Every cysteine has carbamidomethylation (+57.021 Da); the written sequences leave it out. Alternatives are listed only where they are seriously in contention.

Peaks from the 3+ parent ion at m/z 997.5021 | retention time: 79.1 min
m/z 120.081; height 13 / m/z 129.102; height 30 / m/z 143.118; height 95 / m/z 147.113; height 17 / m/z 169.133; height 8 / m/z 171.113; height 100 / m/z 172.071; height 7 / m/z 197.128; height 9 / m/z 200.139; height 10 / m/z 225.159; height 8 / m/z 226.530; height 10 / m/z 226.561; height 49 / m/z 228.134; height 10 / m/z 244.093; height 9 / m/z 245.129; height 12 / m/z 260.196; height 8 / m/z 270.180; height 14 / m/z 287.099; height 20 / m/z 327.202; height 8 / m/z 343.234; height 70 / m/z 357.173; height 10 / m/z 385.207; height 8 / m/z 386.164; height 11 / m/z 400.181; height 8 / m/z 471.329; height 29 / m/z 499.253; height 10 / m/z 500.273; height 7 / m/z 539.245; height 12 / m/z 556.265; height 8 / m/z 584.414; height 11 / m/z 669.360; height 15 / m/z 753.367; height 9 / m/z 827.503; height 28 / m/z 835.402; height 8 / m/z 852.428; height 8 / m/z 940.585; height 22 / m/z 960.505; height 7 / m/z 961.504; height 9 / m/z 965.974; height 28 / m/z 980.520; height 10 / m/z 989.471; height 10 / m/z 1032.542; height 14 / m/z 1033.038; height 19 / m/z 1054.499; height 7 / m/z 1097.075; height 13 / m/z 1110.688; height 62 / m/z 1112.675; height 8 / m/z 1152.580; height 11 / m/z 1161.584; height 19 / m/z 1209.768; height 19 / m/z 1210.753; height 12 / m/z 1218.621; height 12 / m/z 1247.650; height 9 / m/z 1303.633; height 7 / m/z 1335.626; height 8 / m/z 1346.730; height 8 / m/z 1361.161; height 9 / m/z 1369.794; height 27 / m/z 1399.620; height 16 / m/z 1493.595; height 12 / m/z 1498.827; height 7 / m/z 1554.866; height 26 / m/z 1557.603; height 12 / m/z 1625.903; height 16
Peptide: AVVDGNIEEGSFM(+15.99)AGQCVGLINEIKPVK [confident, 99%]
Modified residues: oxidation on M13; Elemental formula: C129H212N34O43S2; Calculated monoisotopic mass: 2989.4889 Da; Bond coverage: 19 of 27; Protein: Enoyl-(Acyl-carrier-protein) reductase II (Ferpe_0889, H9UBV8); Location: 266-293; Species: Fervidobacterium pennivorans; Order not shown by the fragments: A1-V2, G5-N6, G10-S11, F12-M13, G15-Q16, G19-L20, N22-E23, P26-V27
Fragment annotation: y1 = 147.113, y3 = 343.234, y4 = 471.329, y5 = 584.414, y7 = 827.503, y8 = 940.585, y10 = 1110.688, y11 = 1209.768, y12 = 1369.794, y14 = 1554.866, y15 = 1625.903, y17^2+ = 960.505, y19^2+ = 1032.542, y20^2+ = 1097.075, y21^2+ = 1161.584, y24^2+ = 1303.633, y25^2+ = 1361.161, b2 = 171.113, b3 = 270.180, b4 = 385.207, b6 = 556.265, b7 = 669.360, y1-H2O = 129.102, y21-H2O^2+ = 1152.580, b6-NH3 = 539.245, a2 = 143.118, internal PV-CO = 169.133, internal GN = 172.071, internal PV = 197.128, internal NI-CO = 200.139, internal NI = 228.134, internal NE = 244.093, internal DGN = 287.099, internal VDGN = 386.164, internal DGNI = 400.181, imm F = 120.081, y19^2+ M+1 = 1033.038

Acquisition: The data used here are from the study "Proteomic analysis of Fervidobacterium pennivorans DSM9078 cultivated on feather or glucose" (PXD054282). Sample origin: Fervidobacterium pennivorans DSM 9078. The proteins had been digested by trypsin. For these measurements the instrument was Orbitrap Exploris 480.